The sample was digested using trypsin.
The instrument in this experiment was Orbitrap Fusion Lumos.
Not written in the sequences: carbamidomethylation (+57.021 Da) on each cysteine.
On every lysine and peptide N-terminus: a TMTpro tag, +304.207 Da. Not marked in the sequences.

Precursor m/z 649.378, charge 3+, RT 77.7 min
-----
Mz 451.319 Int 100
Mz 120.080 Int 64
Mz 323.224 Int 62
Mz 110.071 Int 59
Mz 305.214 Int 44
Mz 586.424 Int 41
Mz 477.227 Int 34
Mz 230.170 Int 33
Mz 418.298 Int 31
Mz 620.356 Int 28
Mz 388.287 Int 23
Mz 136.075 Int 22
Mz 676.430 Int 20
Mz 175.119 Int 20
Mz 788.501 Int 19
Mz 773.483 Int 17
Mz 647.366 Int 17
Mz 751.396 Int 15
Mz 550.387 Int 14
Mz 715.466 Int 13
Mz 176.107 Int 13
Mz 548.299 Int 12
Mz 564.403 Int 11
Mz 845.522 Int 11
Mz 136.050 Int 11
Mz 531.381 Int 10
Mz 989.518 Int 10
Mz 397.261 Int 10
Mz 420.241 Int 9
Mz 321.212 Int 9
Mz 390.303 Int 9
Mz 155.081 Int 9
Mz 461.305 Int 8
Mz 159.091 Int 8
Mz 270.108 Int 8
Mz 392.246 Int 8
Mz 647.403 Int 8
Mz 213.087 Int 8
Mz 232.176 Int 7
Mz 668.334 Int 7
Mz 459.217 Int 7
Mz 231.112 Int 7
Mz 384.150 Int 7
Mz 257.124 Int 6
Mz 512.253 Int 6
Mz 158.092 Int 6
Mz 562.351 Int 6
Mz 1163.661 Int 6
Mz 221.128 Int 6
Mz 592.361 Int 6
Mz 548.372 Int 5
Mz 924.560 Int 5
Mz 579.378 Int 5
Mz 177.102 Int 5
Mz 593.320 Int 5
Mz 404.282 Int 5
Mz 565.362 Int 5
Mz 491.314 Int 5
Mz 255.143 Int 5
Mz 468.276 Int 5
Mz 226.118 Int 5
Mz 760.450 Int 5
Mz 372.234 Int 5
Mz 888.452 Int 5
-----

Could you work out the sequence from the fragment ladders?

The precursor at m/z 649.378, charge 3+, has a neutral mass of 1945.112 Da.

The y series goes from the C-terminus, and its starting value is water plus a proton (19.018):
y1 451.319: +432.301 = K(+304.21)
y2 579.378: +128.059 = Q
y3 676.430: +97.052 = P
y4 773.483: +97.053 = P
From: last y ion; to: whole peptide (MH+); difference: 1172.64 = a gap (residues unknown)

For the b series, read from the N-terminus and start from a proton (1.007):
b1 420.241: +419.234 = D with the terminal +304.21
b2 548.299: +128.058 = Q
b3 647.366: +99.067 = V
b4 760.450: +113.084 = L/I
b ion 989.518: +229.068 = a mass that would fit D + N

Joining the ladders at b 989.518 and y 773.483: 184.13 = a mass that would fit A + L/I

These steps get as far as DQVL(229.068 Da)(184.13 Da)PPQK, leaving the gaps open. L = Leu or Ile.

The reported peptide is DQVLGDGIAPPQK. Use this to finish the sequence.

229.068 = GDG (calculated 229.070)
184.13 = IA (calculated 184.121)
Peptide mass: 1945.113 Da (calculated).

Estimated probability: 0.99
Fragment assignments: whole tag (305.214), a1 (392.246), b1 (420.241), y1 (451.319), b2 (548.299), y2-NH3 (562.351), y2 (579.378), b3 (647.366), y3 (676.430), b4 (760.450), y4 (773.483), b7 (989.518)